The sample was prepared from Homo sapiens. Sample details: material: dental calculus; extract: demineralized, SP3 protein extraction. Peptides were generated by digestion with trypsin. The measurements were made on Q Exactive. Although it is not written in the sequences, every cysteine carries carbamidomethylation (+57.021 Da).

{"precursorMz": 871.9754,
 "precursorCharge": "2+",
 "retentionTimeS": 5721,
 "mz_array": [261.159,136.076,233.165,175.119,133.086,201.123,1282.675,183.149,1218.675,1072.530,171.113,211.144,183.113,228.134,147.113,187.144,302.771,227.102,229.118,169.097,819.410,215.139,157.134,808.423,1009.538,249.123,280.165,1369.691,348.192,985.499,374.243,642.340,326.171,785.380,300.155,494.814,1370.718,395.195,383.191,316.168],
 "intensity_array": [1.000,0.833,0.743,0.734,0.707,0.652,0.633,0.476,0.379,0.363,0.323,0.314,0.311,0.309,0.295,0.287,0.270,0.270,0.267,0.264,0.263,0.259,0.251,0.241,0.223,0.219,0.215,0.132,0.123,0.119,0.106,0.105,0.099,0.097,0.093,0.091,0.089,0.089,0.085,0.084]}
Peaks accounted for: [(147.113, "y1"), (233.165, "a2"), (261.159, "b2"), (348.192, "int FLS"), (374.243, "b3"), (395.195, "y3"), (785.380, "y7"), (808.423, "y8-CH4SO"), (985.499, "y9"), (1072.530, "y10"), (1218.675, "y12-CH4SO"), (1282.675, "y12"), (1369.691, "y13")]
Candidate sequences:
- IFLSPLSISTAFAM(ox)TK | very high
Theoretical neutral mass: 1741.9324 Da
Explained intensity: 35%
Bond coverage: 8 of 15
Observed mass: 1741.936 Da
Cleavage: one end was not made by the enzyme